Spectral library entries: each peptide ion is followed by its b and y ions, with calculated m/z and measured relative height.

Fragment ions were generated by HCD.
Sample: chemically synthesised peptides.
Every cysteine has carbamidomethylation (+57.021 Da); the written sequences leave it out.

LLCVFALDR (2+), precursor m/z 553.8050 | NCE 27
```text
175.119	7 = y1
227.175	28 = b2
290.146	4 = y2
387.206	28 = b3
403.230	7 = y3
440.721	30 = y7^2
474.267	21 = y4
486.274	4 = b4
497.263	8 = y8^2
621.336	74 = y5
704.380	1 = b6
720.404	44 = y6
880.435	100 = y7
993.519	7 = y8
```

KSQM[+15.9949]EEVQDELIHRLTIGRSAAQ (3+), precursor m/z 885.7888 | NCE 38
```text
147.076	45 = y1
216.134	15 = b2
218.114	16 = y2
344.193	9 = b3
536.815	6 = y10^2
589.305	18 = y6
605.344	22 = y11^2
661.886	11 = y12^2
702.389	12 = y7
718.428	33 = y13^2
749.313	5 = b6
782.950	100 = y14^2
803.437	18 = y8
840.463	28 = y15^2
904.492	40 = y16^2
916.521	30 = y9
954.026	39 = y17^2
1018.548	32 = y18^2
1083.069	27 = y19^2
```

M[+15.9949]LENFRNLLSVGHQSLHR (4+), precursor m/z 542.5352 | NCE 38
```text
175.119	74 = y1
261.127	10 = b2
312.178	26 = y2
389.209	33 = y6^2
390.169	4 = b3
417.720	28 = y7^2
425.262	18 = y3
461.216	4 = b7^2
467.254	11 = y8^2
506.287	5 = y13^3
510.770	30 = y9^2
512.294	89 = y4
555.310	5 = y14^3
567.312	11 = y10^2
593.324	11 = y15^3
619.321	4 = b16^3
623.854	3 = y11^2
636.338	21 = y16^3
640.353	100 = y5
674.033	8 = y17^3
695.861	3 = b12^2
777.411	19 = y6
832.461	2 = y14^2
834.433	51 = y7
889.482	3 = y15^2
933.501	7 = y8
1010.545	5 = y17^2
1020.533	18 = y9
1133.617	3 = y10
1234.625	2 = b10
1390.715	3 = b12
```